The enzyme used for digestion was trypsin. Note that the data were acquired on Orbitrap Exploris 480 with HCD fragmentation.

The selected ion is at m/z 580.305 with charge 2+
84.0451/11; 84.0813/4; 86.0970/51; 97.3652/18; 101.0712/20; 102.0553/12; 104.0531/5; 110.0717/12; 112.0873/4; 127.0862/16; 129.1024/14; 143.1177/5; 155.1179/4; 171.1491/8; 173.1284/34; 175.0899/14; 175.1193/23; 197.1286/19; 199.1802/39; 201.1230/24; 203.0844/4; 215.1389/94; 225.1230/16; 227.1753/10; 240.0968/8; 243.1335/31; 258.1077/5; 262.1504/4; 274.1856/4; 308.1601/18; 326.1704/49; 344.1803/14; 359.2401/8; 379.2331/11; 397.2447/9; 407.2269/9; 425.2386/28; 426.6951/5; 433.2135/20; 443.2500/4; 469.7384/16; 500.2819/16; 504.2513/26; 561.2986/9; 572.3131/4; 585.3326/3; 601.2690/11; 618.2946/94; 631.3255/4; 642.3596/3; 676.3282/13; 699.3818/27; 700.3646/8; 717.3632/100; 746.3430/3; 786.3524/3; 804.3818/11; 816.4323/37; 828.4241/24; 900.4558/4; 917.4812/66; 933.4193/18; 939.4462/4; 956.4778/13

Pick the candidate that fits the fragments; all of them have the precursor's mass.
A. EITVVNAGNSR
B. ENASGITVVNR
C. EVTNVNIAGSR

A.

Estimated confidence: very strong
Annotated peaks: {"y1": 175.1193, "y2": 262.1504, "y4": 433.2135, "y5": 504.2513, "y6": 618.2946, "y7": 717.3632, "y8": 816.4323, "y9": 917.4812, "b2": 243.1335, "b3": 344.1803, "b4": 443.2500, "y6-NH3": 601.2690, "y9-NH3": 900.4558, "b2-H2O": 225.1230, "b3-H2O": 326.1704, "b4-H2O": 425.2386, "a1": 102.0553, "a2": 215.1389, "int. TV-CO": 173.1284, "int. TV": 201.1230, "immonium E-H2O": 84.0451, "immonium L/I": 86.0970, "immonium R-NH3": 112.0873}